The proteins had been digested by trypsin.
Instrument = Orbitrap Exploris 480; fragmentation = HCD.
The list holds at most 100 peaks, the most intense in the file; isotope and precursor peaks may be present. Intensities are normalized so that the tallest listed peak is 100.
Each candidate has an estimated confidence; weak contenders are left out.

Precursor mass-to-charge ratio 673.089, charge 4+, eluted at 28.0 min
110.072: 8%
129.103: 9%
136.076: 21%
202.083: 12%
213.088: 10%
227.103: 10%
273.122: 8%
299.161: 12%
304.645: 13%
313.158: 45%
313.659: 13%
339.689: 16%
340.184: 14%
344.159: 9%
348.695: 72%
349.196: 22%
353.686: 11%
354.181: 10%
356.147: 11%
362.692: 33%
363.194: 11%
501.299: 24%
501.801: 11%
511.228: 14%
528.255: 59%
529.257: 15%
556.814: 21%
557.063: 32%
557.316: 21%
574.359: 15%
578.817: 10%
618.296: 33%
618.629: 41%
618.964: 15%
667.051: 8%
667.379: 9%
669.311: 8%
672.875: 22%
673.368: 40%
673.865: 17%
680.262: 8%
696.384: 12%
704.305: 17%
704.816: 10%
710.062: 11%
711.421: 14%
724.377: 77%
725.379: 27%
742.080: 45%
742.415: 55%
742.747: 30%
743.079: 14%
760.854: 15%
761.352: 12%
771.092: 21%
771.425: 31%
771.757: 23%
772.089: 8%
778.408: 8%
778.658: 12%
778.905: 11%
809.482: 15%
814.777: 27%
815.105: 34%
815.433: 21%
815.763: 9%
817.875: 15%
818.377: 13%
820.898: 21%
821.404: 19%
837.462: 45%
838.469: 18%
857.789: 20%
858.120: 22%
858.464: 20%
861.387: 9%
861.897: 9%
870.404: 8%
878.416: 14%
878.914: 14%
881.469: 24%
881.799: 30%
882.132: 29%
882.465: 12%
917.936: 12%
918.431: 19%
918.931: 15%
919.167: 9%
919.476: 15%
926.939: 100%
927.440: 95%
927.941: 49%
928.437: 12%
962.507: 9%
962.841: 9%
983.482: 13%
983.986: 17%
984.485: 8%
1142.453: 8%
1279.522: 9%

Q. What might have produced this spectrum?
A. QERNPVIPDASGHDEWFHKLNSL, probability 99%

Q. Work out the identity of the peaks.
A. y(5) 574.359, y(6) 711.421, y(14)^2 820.898, y(15)^2 878.416, y(16)^2 926.939, y(16)^3 618.296, y(17)^2 983.482, b(4) 528.255, b(5)^2 313.158, b(6) 724.377, b(6)^2 362.692, b(7) 837.462, y(16)-H2O^2 917.936, y(16)-NH3^2 918.431, b(4)-NH3 511.228, b(5)-NH3^2 304.645, b(6)-H2O^2 353.686, b(6)-NH3^2 354.181, a(6) 696.384, int. NS 202.083, int. PD 213.088, imm H 110.072, b(5)^2 M+1 313.659, b(6)^2 M+1 363.194, b(4) M+1 529.257, y(16)^3 M+1 618.629, y(16)^3 M+2 618.964, b(6) M+1 725.379, y(14)^2 M+1 821.404, b(7) M+1 838.469, y(15)^2 M+1 878.914, y(16)-NH3^2 M+1 918.931, y(16)^2 M+1 927.440, y(16)^2 M+2 927.941, y(16)^2 M+3 928.437, y(17)^2 M+1 983.986, y(17)^2 M+2 984.485